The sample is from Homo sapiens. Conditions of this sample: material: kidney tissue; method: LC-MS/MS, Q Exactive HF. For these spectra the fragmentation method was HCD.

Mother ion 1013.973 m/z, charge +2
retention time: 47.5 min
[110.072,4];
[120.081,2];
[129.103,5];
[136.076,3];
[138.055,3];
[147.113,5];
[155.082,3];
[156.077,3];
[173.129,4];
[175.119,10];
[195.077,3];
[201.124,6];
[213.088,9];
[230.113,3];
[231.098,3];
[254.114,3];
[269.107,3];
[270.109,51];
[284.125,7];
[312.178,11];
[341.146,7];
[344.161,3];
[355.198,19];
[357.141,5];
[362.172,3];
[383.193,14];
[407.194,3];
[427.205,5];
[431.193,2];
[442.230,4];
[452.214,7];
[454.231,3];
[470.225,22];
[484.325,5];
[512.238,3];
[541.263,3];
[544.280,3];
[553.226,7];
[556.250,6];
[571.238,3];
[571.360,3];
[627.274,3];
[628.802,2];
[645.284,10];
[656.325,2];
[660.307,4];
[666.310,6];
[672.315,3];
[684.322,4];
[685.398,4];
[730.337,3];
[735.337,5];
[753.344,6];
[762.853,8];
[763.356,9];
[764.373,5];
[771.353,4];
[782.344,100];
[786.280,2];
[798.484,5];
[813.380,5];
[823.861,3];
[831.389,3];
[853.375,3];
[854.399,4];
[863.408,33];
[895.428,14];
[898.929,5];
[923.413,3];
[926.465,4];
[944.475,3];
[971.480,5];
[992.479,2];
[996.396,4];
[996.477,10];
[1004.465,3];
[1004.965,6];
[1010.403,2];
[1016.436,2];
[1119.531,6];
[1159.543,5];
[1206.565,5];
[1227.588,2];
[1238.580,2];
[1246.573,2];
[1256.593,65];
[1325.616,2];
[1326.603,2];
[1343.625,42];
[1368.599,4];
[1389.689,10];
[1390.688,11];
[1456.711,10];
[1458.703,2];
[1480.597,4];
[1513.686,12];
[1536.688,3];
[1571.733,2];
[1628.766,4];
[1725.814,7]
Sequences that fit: {"ETAPGDISPYTIPEEDRH": "confident, 99%"}
Intensity explained: 67%
Bond coverage: 15 of 17
From protein: Importin-7 (IPO7, O95373)
Species: Homo sapiens
Observed mass: 2025.931 Da
Order not fixed by the main ion series: E1-T2, P13-E14
Fragment assignments:
110.072 → immonium H
136.076 → immonium Y
155.082 → internal PG
156.077 → y1
173.129 → internal IS-CO
201.124 → internal IS
213.088 → b2-H2O
231.098 → b2
270.109 → internal PGD
284.125 → b3-H2O
312.178 → y2
341.146 → internal APGD
344.161 → internal PYT-H2O
362.172 → internal PYT
383.193 → internal PGDI
427.205 → y3
470.225 → internal PGDIS
553.226 → b6-H2O
556.250 → y4
571.238 → b6
627.274 → internal PEEDR
628.802 → y10^2
656.325 → a7
666.310 → b7-H2O
672.315 → y11^2
684.322 → b7
753.344 → b8-H2O
771.353 → b8
782.344 → y6
854.399 → y15-H2O^2
863.408 → y15^2
895.428 → y7
898.929 → y16^2
996.477 → y8
1004.965 → precursor-H2O^2
1159.543 → y9
1227.588 → b12-H2O
1238.580 → y10-H2O
1256.593 → y10
1325.616 → y11-H2O
1326.603 → y11-NH3
1343.625 → y11
1456.711 → y12
1571.733 → y13
1628.766 → y14
1725.814 → y15